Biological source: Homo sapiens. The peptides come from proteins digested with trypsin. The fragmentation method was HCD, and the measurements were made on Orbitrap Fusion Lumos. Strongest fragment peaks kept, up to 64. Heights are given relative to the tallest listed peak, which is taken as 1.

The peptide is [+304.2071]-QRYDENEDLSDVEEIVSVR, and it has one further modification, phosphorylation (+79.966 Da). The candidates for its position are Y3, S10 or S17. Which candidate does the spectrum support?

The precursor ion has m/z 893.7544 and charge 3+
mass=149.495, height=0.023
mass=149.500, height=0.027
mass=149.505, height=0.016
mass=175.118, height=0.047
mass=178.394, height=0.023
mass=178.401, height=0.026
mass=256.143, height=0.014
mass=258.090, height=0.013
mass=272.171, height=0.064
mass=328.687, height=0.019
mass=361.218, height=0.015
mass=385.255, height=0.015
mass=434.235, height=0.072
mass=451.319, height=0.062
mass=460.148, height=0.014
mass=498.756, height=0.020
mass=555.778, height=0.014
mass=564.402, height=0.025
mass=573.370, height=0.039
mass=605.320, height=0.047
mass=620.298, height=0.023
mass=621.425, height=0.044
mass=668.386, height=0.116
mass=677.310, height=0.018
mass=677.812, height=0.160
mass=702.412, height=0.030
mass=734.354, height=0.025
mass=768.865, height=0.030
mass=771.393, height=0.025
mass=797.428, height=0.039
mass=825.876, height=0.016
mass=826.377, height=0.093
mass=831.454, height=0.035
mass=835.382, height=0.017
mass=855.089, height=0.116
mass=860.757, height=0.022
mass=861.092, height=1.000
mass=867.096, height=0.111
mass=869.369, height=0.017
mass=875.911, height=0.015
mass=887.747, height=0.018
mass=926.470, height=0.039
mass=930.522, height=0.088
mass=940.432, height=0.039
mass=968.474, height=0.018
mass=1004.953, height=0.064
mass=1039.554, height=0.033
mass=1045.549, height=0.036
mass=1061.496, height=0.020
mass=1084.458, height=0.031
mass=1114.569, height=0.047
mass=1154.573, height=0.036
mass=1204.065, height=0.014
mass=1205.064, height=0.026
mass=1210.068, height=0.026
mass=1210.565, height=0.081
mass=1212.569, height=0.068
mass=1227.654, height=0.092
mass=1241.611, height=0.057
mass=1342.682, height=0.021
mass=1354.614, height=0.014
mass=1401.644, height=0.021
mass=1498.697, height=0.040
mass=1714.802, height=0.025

It is S10, and not Y3, that fits b4++ at 434.235, b8++ at 677.812 and b9++ at 734.354. A modification at S10 accounts for y5 at 573.370, y8 at 930.522 and y9 at 1045.549, whereas one at S17 does not. Answer: S10 ([+304.2071]-QRYDENEDLS[+79.9663]DVEEIVSVR).

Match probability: 0.99
Peak labels:
175.118  y1
361.218  y3
434.235  b4++
498.756  b5++
555.778  b6++
573.370  y5
620.298  b7++
677.812  b8++
702.412  y6
734.354  b9++
768.865  b10-H3PO4++
826.377  b11-H3PO4++
831.454  y7
861.092  precursor-H3PO4+++
875.911  b12-H3PO4++
887.747  precursor-H2O+++
930.522  y8
940.432  b13-H3PO4++
1004.953  b14-H3PO4++
1045.549  y9
1061.496  b15-H3PO4++
1114.569  y10-H3PO4
1227.654  y11-H3PO4
1342.682  y12-H3PO4
1354.614  b8
1714.802  y15-H3PO4